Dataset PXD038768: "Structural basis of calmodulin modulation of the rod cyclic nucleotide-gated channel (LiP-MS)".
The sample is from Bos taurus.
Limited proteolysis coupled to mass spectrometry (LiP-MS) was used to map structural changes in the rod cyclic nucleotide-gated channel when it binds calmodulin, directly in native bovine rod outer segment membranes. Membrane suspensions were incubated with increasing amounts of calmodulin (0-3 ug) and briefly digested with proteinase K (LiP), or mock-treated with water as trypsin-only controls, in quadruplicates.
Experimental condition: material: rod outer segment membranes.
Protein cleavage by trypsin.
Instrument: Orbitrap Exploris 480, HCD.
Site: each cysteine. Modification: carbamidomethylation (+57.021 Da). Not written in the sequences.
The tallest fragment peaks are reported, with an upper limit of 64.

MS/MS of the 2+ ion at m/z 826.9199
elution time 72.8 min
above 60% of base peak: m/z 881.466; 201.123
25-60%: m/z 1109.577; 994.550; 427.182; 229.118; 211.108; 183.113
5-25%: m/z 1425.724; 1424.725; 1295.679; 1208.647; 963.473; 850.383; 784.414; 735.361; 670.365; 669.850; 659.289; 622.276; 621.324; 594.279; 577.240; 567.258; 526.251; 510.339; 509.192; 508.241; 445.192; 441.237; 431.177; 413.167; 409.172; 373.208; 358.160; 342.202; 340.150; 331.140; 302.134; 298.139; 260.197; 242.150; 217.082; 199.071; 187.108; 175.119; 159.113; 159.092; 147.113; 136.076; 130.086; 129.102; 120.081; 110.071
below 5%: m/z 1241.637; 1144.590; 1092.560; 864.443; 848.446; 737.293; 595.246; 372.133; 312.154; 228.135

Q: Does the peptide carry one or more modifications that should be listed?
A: No, nothing to report.

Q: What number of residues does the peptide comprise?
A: 14 residues.

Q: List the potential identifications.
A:
1. EVESVDLPNCHLIK 99%

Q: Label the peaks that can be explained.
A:
| m/z | ion |
|---|---|
| 110.071 | imm. H |
| 129.102 | y1-H2O+ |
| 130.086 | y1-NH3+ |
| 147.113 | y1+ |
| 159.113 | internal-SV-CO |
| 187.108 | internal-SV |
| 199.071 | internal-ES-H2O |
| 201.123 | a2+ |
| 211.108 | b2-H2O+ |
| 217.082 | internal-ES |
| 229.118 | b2+ |
| 260.197 | y2+ |
| 302.134 | internal-SVD |
| 340.150 | b3-H2O+ |
| 358.160 | b3+ |
| 372.133 | internal-PNC |
| 427.182 | b4-H2O+ |
| 431.177 | internal-ESVD |
| 441.237 | y7++ |
| 445.192 | b4+ |
| 509.192 | internal-PNCH |
| 510.339 | y4+ |
| 526.251 | b5-H2O+ |
| 622.276 | internal-PNCHL |
| 659.289 | b6+ |
| 670.365 | y5+ |
| 735.361 | internal-PNCHLI |
| 784.414 | y6+ |
| 864.443 | y7-NH3+ |
| 881.466 | y7+ |
| 994.550 | y8+ |
| 1092.560 | y9-NH3+ |
| 1109.577 | y9+ |
| 1208.647 | y10+ |
| 1295.679 | y11+ |
| 1424.725 | y12+ |
| 1425.724 | y12+ isotope |

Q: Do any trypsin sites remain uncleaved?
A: Missed cleavages: none.